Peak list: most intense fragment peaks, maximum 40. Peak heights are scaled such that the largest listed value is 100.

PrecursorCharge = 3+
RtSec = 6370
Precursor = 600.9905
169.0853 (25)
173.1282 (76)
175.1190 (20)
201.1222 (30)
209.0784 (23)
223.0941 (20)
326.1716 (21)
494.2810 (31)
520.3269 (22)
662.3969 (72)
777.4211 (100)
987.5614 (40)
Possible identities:
* QVASAAAAGSPLDAAVVFR (confidence 0.90)
Calculated monoisotopic mass: 1799.9530 Da | Precursor error: -1.8 ppm | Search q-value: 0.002 | Source protein: Uncharacterized protein (CHLRE_02g079450v5, A0A2K3E0F6) | Protein positions: 710-728 | Order not shown by the fragments: Q1-S10, P11-L12, V16-F18
Peak annotations: 175.1190 [y1], 520.3269 [y4], 662.3969 [y6], 777.4211 [y7], 987.5614 [y9], 494.2810 [y9++], 326.1716 [internal PLD]

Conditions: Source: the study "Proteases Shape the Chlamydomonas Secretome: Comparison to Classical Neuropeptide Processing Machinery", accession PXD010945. Sample organism: Chlamydomonas reinhardtii. Peptides were produced with trypsin as the protease. Instrument: Orbitrap Fusion.